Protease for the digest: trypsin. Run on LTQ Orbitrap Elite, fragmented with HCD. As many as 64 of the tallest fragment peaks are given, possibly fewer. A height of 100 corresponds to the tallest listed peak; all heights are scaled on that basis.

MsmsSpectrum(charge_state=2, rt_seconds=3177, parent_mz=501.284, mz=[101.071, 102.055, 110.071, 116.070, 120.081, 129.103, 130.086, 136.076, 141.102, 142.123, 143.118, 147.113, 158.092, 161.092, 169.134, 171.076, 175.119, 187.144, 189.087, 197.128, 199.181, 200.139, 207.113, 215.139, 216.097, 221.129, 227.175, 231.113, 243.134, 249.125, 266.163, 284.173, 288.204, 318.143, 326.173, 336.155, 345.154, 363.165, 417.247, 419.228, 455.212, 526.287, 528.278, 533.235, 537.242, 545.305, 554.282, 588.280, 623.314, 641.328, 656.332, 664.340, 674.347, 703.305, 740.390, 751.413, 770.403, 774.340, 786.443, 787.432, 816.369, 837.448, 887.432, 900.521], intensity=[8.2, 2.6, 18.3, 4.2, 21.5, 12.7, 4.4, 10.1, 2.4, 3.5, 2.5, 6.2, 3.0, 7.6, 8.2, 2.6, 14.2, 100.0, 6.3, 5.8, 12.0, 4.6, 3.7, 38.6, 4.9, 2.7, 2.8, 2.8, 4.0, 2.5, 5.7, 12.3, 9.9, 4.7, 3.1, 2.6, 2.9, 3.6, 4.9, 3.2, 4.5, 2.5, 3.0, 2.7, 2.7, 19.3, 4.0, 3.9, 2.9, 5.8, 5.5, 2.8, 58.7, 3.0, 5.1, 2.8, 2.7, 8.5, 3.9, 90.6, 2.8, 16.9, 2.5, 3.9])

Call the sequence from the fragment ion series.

For precursor m/z 501.284 and charge 2+: neutral mass 1000.553 Da.

y series, reading in from the C-terminus, initial value water plus a proton (19.018):
y1 175.119: +156.101 = R
y2 288.204: +113.085 = L/I
y3 417.247: +129.043 = E
y4 545.305: +128.058 = Q
y5 674.347: +129.042 = E
y6 787.432: +113.085 = L/I
y7 900.521: +113.089 = L/I
From the final y ion to the whole peptide (MH+): 101.04 = T

Matched peptide: TLIEQELR. Calculated mass: 1000.555 Da. Note that the steps do not separate L from I.

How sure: 0.99
Identified fragments:
- immonium Q, 101.071
- immonium E, 102.055
- y1-17, 158.092
- y1, 175.119
- a2, 187.144
- b2-18, 197.128
- int. LI-28, 199.181
- b2, 215.139
- int. LI, 227.175
- int. IE, 243.134
- y2, 288.204
- y3, 417.247
- y4-17, 528.278
- y4, 545.305
- y5-18, 656.332
- y5, 674.347
- y6-17, 770.403
- y6, 787.432
- y7, 900.521